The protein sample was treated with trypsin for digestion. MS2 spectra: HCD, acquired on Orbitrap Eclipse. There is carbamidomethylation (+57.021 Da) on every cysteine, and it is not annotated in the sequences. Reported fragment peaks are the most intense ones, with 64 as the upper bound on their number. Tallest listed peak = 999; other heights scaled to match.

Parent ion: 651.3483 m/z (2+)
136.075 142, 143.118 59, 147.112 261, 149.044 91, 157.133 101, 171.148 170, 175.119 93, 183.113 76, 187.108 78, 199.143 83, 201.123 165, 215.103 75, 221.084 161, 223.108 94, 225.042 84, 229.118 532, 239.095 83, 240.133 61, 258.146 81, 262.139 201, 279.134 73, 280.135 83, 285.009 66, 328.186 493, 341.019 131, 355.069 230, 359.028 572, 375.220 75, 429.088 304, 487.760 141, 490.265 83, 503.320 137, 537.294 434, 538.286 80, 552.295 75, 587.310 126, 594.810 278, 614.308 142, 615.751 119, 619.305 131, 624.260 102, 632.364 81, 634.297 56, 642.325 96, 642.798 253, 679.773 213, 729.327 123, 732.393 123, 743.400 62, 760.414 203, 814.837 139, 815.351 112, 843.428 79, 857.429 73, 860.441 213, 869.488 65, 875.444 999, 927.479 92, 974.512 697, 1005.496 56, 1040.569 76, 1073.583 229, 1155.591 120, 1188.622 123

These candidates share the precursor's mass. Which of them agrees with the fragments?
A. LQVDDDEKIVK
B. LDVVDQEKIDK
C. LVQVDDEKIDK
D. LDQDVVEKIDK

B: LDVVDQEKIDK.

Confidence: confident
What each peak is:
875.444 → y7
974.512 → y8
229.118 → b2
328.186 → b3
537.294 → y9 2+
594.810 → y10 2+
147.112 → y1
1073.583 → y9
760.414 → y6
262.139 → y2
171.148 → internal VV-CO
201.123 → a2
487.760 → y8 2+
503.320 → y4
1188.622 → y10
1155.591 → b10
927.479 → b8
199.143 → internal VV
632.364 → y5
258.146 → internal EK
187.108 → internal DV-CO
1040.569 → b9
375.220 → y3
215.103 → internal DV
857.429 → y7-H2O
743.400 → y6-NH3
240.133 → internal EK-H2O